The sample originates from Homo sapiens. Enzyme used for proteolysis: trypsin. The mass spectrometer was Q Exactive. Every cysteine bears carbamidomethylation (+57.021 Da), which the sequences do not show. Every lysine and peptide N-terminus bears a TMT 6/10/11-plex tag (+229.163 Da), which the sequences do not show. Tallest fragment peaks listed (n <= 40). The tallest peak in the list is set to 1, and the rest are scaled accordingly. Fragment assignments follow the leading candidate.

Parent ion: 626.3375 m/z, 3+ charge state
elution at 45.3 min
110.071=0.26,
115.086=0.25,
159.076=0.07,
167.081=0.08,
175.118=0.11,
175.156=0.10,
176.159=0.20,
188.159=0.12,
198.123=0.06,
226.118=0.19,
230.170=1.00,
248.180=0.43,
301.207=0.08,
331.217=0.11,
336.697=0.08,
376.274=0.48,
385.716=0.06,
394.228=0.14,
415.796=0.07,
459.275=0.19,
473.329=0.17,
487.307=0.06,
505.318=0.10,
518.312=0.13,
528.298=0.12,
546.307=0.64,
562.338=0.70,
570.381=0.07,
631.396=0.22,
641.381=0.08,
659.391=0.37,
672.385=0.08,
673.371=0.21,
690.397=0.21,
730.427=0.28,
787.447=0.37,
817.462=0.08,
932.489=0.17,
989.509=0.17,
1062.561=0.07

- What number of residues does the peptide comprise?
  Its length is 14 residues.

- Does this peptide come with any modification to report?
  No reportable modification.

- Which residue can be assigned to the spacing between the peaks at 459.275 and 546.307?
  Gap of 87.032 observed, consistent with residue mass 87.032 for serine (S).

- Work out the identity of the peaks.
  376.274 is y1 +K, 505.318 is y2 +E, 562.338 is y3 +G, 690.397 is y4 +Q, 787.447 is y5 +P, 394.228 is y5²⁺, 331.217 is b1 +T, 459.275 is b2 +Q, 546.307 is b3 +S, 659.391 is b4 +I, 730.427 is b5 +A, 817.462 is b6 +S, 932.489 is b7 +D, 989.509 is b8 +G, 487.307 is y2-H2O, 672.385 is y4-H2O, 673.371 is y4-NH3, 336.697 is y4-H2O²⁺, 385.716 is y5-NH3²⁺, 528.298 is b3-H2O, 641.381 is b4-H2O, 518.312 is a3, 631.396 is a4, 159.076 is internal-AS, 198.123 is internal-PQ-CO, 226.118 is internal-PQ, 230.170 is cleaved tag

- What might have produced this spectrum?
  {"TQSIASDGTPQGEK": "99%"}

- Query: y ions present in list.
  y1, y2, y3, y4 and y5.